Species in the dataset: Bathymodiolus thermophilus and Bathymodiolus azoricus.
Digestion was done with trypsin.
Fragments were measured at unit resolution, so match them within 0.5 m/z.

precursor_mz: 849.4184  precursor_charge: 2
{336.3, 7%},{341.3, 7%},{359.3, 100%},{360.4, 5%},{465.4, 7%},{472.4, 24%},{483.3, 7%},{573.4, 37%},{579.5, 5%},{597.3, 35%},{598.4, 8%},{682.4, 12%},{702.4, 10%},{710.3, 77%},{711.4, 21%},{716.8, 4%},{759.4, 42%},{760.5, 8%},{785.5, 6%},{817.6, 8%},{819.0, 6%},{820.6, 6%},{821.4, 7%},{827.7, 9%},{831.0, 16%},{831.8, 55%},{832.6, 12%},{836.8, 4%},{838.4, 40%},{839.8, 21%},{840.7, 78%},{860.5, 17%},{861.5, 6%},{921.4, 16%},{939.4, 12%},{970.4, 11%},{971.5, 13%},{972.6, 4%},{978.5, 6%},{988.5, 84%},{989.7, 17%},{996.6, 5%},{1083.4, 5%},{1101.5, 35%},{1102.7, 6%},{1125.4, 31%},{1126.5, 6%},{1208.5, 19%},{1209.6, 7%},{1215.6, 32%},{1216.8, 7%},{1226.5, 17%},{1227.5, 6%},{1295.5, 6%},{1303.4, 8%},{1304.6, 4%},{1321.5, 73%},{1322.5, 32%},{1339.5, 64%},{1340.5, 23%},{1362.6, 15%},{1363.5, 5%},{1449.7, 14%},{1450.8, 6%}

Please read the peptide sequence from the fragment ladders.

The precursor, m/z 849.4184 with charge state 2+, has neutral mass 1696.822 Da.

Stepping through the y ions from the C-terminus, beginning from water plus a proton (19.018):
y? 359.3: +340.3 = unidentified residues
y? 472.4: +113.1 = L/I
y? 573.4: +101.0 = T
y? 702.4: +129.0 = E
y? 759.4: +57.0 = G
y? 860.5: +101.1 = T
y? 988.5: +128.0 = K/Q
y? 1101.5: +113.0 = L/I
y? 1215.6: +114.1 = N
y? 1362.6: +147.0 = F
y? 1449.7: +87.1 = S
Whole peptide (MH+) minus the last y ion: 248.1 = tentatively F + T, or M(+15.99) + T, order unknown

Stepping through the b ions from the N-terminus, beginning from a proton (1.007):
b? 336.3: +335.3 = unidentified residues
b? 483.3: +147.0 = F
b? 597.3: +114.0 = N
b? 710.3: +113.0 = L/I
b? 838.4: +128.1 = K/Q
b? 939.4: +101.0 = T
b? 996.6: +57.2 = G
b? 1125.4: +128.8 = E
b? 1226.5: +101.1 = T
b? 1339.5: +113.0 = L/I
Remaining mass between the last b ion and MH+ - H2O: 340.3 = unidentified residues

Putting the steps together: <248.1>SFNL(K/Q)TGETL<340.3>. This is not a full sequence. I and L are not distinguished.

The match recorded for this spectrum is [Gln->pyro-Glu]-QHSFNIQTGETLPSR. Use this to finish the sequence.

- [Gln->pyro-Glu]-QH: calculated 248.091, observed 248.1
- PSR: calculated 340.186, observed 340.3
The peptide's calculated mass is 1696.817 Da.

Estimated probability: 0.99
Peak annotations:
b(3)	336.3
y(3)-H2O	341.3
y(3)	359.3
y(3) isotope	360.4
b(4)-H2O	465.4
y(4)	472.4
b(4)	483.3
y(5)	573.4
b(5)	597.3
b(5) isotope	598.4
a(6)	682.4
y(6)	702.4
b(6)	710.3
b(6) isotope	711.4
y(7)	759.4
y(7) isotope	760.5
b(7)-NH3	821.4
b(7)	838.4
p-H2O^2+	840.7
y(8)	860.5
y(8) isotope	861.5
b(8)-H2O	921.4
b(8)	939.4
y(9)-H2O	970.4
y(9)-NH3	971.5
y(9)-NH3 isotope	972.6
b(9)-H2O	978.5
y(9)	988.5
y(9) isotope	989.7
b(9)	996.6
y(10)	1101.5
y(10) isotope	1102.7
b(10)	1125.4
b(10) isotope	1126.5
b(11)-H2O	1208.5
y(11)	1215.6
b(11)	1226.5
b(11) isotope	1227.5
b(12)	1339.5
b(12) isotope	1340.5
y(12)	1362.6
y(12) isotope	1363.5
y(13)	1449.7
y(13) isotope	1450.8